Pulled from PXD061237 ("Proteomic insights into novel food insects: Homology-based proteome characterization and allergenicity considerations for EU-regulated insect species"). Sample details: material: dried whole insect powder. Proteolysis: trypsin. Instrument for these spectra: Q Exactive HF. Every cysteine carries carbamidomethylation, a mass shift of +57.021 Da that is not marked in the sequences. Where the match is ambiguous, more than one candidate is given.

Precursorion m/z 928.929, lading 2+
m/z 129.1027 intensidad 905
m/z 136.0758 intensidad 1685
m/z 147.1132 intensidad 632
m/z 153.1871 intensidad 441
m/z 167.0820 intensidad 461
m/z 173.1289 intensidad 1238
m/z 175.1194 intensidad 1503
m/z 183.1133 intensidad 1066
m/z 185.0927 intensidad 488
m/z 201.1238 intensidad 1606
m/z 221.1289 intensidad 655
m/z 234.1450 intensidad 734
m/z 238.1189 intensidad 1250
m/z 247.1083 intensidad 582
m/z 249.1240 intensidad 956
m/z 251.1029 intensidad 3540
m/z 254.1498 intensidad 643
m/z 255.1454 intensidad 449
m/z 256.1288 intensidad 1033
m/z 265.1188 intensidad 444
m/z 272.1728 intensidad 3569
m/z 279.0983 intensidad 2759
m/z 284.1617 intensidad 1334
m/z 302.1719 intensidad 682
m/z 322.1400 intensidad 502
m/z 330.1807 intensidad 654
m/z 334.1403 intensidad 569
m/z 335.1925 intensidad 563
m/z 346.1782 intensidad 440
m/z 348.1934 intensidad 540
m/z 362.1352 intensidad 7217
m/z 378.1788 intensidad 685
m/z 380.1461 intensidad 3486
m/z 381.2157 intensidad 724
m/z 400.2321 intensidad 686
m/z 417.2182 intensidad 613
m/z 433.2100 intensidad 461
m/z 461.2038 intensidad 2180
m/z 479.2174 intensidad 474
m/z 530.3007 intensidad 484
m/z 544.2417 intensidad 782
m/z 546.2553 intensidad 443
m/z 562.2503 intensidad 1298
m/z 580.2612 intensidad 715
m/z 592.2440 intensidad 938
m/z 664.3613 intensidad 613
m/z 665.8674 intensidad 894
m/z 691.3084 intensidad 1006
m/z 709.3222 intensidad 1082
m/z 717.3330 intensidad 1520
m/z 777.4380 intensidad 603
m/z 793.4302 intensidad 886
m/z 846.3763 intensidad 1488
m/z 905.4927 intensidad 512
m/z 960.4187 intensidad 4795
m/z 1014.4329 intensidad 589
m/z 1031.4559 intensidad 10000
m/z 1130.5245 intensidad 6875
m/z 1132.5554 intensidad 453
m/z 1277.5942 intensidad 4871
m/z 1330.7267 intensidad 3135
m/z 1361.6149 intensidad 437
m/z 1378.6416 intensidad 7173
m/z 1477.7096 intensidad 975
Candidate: DYTVTFVANEN[Ammonia-loss]GYQPR
P(correct): 65%
Lower-ranked matches: DYTVTFVANENGYQ[Ammonia-loss]PR, probability 5%; anything else, probability 30%
Same sequence; the site is what is uncertain.
Neutral mass: 1855.843 Da
Fragment assignments for the first candidate:
y(9): 1031.4559
b(3)-H2O: 362.1352
y(12): 1378.6416
y(10): 1130.5245
y(11): 1277.5942
y(8): 960.4187
y(2): 272.1728
a(2): 251.1029
b(3): 380.1461
b(2): 279.0983
b(4)-H2O: 461.2038
imm. Y: 136.0758
int(TV): 201.1238
y(6): 717.3330
y(1): 175.1194
y(7): 846.3763
int(TVT-H2O): 284.1617
b(5)-H2O: 562.2503
int(TV-CO): 173.1289
b(6)-H2O: 709.3222
int(TV-H2O): 183.1133
y(13): 1477.7096
int(TF): 249.1240
b(5): 580.2612
y(3): 400.2321
int(TVT): 302.1719
int(TF-CO): 221.1289
int(VTF-H2O): 330.1807
y(9)-NH3: 1014.4329
int(YT-H2O): 247.1083
int(VTF): 348.1934
b(4): 479.2174
y(2)-NH3: 255.1454
int(YT): 265.1188
y(12)-NH3: 1361.6149